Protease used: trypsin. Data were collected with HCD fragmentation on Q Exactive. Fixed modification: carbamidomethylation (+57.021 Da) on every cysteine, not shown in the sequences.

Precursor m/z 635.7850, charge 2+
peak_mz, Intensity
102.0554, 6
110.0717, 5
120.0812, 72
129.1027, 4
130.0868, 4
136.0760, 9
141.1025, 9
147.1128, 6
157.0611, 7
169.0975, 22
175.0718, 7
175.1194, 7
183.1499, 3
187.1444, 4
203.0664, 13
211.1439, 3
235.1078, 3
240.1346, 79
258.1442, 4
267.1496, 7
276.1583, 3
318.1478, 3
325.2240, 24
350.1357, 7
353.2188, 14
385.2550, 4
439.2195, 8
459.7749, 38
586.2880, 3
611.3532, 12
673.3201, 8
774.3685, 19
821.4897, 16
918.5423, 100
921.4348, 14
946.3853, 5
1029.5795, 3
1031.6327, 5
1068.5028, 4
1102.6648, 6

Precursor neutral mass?
Multiplying (m/z − 1.00728) by 2 gives a neutral mass of 1269.555 Da.

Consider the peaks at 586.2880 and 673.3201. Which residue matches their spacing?
A gap of 87.0321 fits serine (S), residue mass 87.0320.

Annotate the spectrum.
102.0554: imm. E; 120.0812: imm. F; 129.1027: y1-H2O; 130.0868: y1-NH3; 136.0760: imm. Y; 147.1128: y1; 175.0718: a2; 203.0664: b2; 258.1442: y2-H2O; 276.1583: y2; 350.1357: b3; 439.2195: y3; 586.2880: y4; 673.3201: y5; 774.3685: y6; 921.4348: y7; 1068.5028: y8

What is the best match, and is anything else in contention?
SDFFTSFYEK (99%)